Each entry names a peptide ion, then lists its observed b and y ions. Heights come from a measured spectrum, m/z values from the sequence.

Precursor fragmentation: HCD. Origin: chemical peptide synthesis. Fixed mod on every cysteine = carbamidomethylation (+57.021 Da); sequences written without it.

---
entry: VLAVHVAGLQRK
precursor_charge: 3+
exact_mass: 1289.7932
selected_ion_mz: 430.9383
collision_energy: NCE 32
masses: [672.415, 454.775, 771.484, 539.828, 596.370, 601.378, 908.542, 213.160, 504.309, 520.324, 147.113, 431.272, 284.197, 386.245, 301.193, 303.214, 336.711, 1007.611, 260.666]
heights: [100, 78, 63, 54, 44, 35, 19, 18, 18, 12, 6, 6, 4, 3, 2, 2, 2, 2, 1]
ann: ["y6", "y8++", "y7", "y10++", "y11++", "y5", "y8", "b2", "y9++", "b5", "y1", "y3", "b3", "y7++", "y5++", "y2", "y6++", "y9", "b5++"]

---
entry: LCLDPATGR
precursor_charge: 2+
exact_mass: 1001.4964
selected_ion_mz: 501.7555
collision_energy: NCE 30
masses: [501.278, 274.122, 729.389, 616.305, 889.420, 445.213, 175.119, 387.206, 251.143, 333.188, 404.225, 232.140]
heights: [100, 37, 35, 20, 8, 7, 3, 3, 2, 2, 2, 1]
ann: ["y5", "b2", "y7", "y6", "y8", "y8++", "y1", "b3", "y5++", "y3", "y4", "y2"]

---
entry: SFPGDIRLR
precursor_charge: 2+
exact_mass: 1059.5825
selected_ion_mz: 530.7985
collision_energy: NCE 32
masses: [413.748, 279.198, 826.489, 175.119, 487.283, 557.388, 235.108, 729.437, 288.203, 336.711, 773.394, 886.478]
heights: [100, 31, 18, 10, 7, 7, 5, 3, 2, 2, 2, 2]
ann: ["y7++", "y4++", "y7", "y1", "y8++", "y4", "b2", "y6", "y2", "y5++", "b7", "b8"]

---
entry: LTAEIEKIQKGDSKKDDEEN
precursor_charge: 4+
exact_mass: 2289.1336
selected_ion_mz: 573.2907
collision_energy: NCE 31
masses: [692.675, 726.357, 215.139, 133.061, 668.996, 482.715, 625.981, 720.034, 881.926, 938.468, 663.867, 415.219, 753.358, 817.405, 1002.990, 545.272, 677.020, 262.103, 588.287, 632.786, 696.815, 964.422, 749.295, 1136.470, 286.176, 391.146, 634.006, 785.440]
heights: [100, 70, 39, 38, 19, 17, 16, 9, 9, 9, 7, 6, 6, 6, 6, 4, 4, 3, 3, 3, 3, 3, 2, 2, 1, 1, 1, 1]
ann: ["y18+++", "y19+++", "b2", "y1", "y17+++", "y8++", "y16+++", "b19+++", "y15++", "y16++", "b12++", "b4", "y13++", "y14++", "y17++", "y14+++", "b18+++", "y2", "y15+++", "y11++", "y12++", "y8", "y6", "y10", "b3", "y3", "b17+++", "b7"]

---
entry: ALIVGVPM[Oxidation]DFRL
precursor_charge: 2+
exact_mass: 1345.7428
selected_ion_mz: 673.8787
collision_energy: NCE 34
masses: [794.387, 185.128, 950.476, 298.213, 435.271, 397.697, 1049.545, 454.302, 893.455, 1162.629, 397.281, 288.203, 550.298, 553.371, 697.334, 447.231]
heights: [100, 85, 65, 64, 52, 39, 35, 17, 8, 6, 5, 4, 4, 3, 3, 2]
ann: ["y6", "b2", "y8", "b3", "y3", "y6++", "y9", "b5", "y7", "y10", "b4", "y2", "y4", "b6", "y5", "y7++"]

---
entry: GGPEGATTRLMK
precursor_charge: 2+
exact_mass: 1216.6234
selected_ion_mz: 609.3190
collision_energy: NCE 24
masses: [552.298, 877.492, 1071.525, 749.434, 341.146, 147.113, 940.485, 820.471, 580.808, 278.153, 648.386, 469.204, 470.746, 827.401, 212.103, 536.266, 1006.535, 391.237, 398.167, 439.250, 547.338, 570.252]
heights: [100, 56, 27, 26, 20, 19, 18, 17, 14, 12, 12, 10, 10, 9, 8, 8, 6, 5, 5, 5, 3, 2]
ann: ["y10++", "y8", "b11", "y6", "b4", "y1", "b10", "y7", "y11++", "y2", "y5", "b6", "b10++", "b9", "b3", "b11++", "y9", "y3", "b5", "y8++", "y4", "b7"]

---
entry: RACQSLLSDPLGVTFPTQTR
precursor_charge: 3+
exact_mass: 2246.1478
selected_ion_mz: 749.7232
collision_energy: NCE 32
masses: [602.326, 1031.494, 850.442, 749.394, 1006.532, 716.351, 564.777, 829.435, 949.510, 1298.652, 649.830, 301.666, 916.467, 1216.668, 415.221, 749.888, 1241.631, 516.235, 608.838, 1119.616, 358.679, 505.273, 175.119, 375.201, 621.319, 699.364, 276.167, 458.737, 1397.721, 302.137, 404.225, 1331.695, 1418.727]
heights: [100, 92, 86, 66, 60, 38, 23, 22, 17, 16, 15, 14, 14, 14, 11, 9, 9, 8, 8, 8, 7, 6, 5, 5, 4, 4, 3, 3, 3, 2, 2, 2, 1]
ann: ["y5", "b9", "y7", "y6", "y9", "b6", "b10++", "b7", "y8", "b12", "b12++", "y5++", "b8", "y11", "b7++", "b14++", "b11", "b4", "y11++", "y10", "b6++", "y4", "y1", "y6++", "b11++", "b13++", "y2", "b8++", "b13", "b5++", "y3", "y12", "y13"]

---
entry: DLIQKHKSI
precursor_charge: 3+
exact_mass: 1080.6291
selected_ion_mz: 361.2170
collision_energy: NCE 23
masses: [427.266, 370.724, 229.118, 484.288, 612.383, 483.808, 432.259, 740.441, 219.134, 347.229, 475.775, 132.102]
heights: [100, 15, 13, 12, 12, 8, 7, 7, 5, 5, 5, 2]
ann: ["y7++", "y6++", "b2", "y4", "y5", "y8++", "b7++", "y6", "y2", "y3", "b8++", "y1"]

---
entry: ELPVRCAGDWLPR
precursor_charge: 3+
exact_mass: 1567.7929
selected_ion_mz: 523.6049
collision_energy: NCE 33
masses: [663.840, 571.335, 272.172, 385.256, 565.780, 615.314, 743.383, 175.119, 243.134, 686.362, 814.421, 974.451, 286.171]
heights: [100, 26, 18, 11, 11, 11, 7, 6, 6, 6, 2, 2, 1]
ann: ["y11++", "y4", "y2", "y3", "y9++", "y10++", "y6", "y1", "b2", "y5", "y7", "y8", "y4++"]